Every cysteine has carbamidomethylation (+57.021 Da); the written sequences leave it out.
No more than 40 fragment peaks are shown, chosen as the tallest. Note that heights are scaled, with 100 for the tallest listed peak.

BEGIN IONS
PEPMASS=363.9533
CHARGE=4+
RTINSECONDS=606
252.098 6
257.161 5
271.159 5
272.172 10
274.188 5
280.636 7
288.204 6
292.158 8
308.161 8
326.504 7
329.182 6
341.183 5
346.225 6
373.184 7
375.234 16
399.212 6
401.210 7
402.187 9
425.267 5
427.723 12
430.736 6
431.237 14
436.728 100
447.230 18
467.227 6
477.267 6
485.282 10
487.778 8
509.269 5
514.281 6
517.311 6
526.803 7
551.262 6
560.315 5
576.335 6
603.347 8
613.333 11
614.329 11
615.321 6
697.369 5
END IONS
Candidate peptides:
#1 ATEVVKQHISANR | strong
Precursor mass error: -0.3 ppm; Bonds covered: 6 of 12; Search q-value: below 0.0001; Order not fixed by the main ion series: A1-E3, K6-Q7, S10-R13
Labelled peaks:
mz,ion
447.23,y4
477.27,y8^2
526.80,y9^2
560.32,y5
576.34,y10^2
697.37,y6

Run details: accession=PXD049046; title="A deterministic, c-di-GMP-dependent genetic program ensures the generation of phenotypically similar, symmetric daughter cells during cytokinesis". The sample derives from Myxococcus xanthus. Cells with biotin 100 µM and cephalexin 35 µg/ml for 4 h; RIPA lysis, streptavidin bead enrichment, on-bead trypsin digest, C18 desalting; nanoLC C18 40 min gradient, Orbitrap Exploris 480, data-dependent acquisition. Recorded for this sample: material: cells; treatment: biotin 100 µM and cephalexin 35 µg/ml; time: 4 h; medium: 1% CTT liquid medium; extract: streptavidin enrichment of biotinylated proteins, on-bead tryptic digest. The peptides result from digestion with trypsin. Instrument used: Orbitrap Exploris 480. Fragmentation used: HCD.